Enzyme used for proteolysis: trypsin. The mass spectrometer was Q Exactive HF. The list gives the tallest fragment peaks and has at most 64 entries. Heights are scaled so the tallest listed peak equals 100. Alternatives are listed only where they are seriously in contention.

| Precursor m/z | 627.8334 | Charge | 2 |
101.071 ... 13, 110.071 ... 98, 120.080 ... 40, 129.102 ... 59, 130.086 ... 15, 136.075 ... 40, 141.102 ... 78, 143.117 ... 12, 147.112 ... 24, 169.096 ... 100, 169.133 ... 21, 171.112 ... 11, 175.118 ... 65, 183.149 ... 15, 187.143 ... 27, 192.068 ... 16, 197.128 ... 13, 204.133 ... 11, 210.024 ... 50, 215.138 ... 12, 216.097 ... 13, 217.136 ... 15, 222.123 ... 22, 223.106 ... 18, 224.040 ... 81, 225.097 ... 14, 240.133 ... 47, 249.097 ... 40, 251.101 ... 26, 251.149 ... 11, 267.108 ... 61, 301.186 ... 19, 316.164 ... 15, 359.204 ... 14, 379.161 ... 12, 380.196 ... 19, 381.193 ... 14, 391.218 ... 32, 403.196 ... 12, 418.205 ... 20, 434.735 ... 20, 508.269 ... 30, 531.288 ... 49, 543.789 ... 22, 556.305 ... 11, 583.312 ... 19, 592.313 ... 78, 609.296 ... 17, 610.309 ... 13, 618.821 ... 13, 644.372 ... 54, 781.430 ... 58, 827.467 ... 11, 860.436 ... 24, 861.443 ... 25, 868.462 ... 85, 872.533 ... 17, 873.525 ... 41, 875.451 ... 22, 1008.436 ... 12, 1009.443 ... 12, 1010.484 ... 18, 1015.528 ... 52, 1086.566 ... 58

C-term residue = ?
It is arginine (R).

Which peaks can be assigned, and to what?
* 110.071 = immonium H
* 120.080 = immonium F
* 141.102 = a2
* 169.096 = b2
* 175.118 = y1
* 222.123 = b3-H2O
* 225.097 = internal SH
* 240.133 = b3
* 251.149 = internal HL
* 316.164 = internal PAF
* 391.218 = y6++
* 403.196 = internal PAFS
* 418.205 = y3
* 434.735 = y7++
* 508.269 = y8++
* 531.288 = y4
* 543.789 = y9++
* 583.312 = y10-H2O++
* 592.313 = y10++
* 618.821 = prec-H2O++
* 644.372 = y5
* 781.430 = y6
* 868.462 = y7
* 1015.528 = y8
* 1086.566 = y9

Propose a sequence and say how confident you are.
1. APAFSHLLNER (almost certain, 99%)

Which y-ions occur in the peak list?
y1, y3, y4, y5, y6, y7, y8, y9 and y10.

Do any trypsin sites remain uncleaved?
None were missed.

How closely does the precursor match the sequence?
The computed m/z is 627.8331; the error is therefore +0.5 ppm.

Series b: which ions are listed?
b2 and b3.